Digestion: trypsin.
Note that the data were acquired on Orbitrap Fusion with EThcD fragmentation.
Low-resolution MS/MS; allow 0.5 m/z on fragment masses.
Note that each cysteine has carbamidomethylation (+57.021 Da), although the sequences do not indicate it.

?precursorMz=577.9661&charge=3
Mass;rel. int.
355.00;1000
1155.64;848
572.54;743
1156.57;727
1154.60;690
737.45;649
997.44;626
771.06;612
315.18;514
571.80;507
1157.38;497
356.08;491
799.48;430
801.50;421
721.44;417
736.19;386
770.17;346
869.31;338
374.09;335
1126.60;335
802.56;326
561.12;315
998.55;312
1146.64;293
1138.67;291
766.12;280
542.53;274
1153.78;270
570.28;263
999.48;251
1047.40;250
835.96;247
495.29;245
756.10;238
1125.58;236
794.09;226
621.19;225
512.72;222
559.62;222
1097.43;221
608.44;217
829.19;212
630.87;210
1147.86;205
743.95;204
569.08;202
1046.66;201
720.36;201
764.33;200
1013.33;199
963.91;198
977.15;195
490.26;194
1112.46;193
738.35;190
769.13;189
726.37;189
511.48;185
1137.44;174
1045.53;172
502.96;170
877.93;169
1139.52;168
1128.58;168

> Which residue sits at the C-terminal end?
The residue is lysine (K).

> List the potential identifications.
EIMVMDEFLLHLNK (prob. 90%)

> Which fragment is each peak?
mz,ion
1128.58,y9
495.29,z4
608.44,z5
721.44,z6
997.44,z8
1112.46,z9
794.09,z13^2
490.26,c4
621.19,c5
736.19,c6
1125.58,c9
720.36,y6-17
374.09,b3 or y3
737.45,y6 or z12^2

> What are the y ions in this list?
y9.

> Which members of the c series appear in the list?
c4, c5, c6 and c9.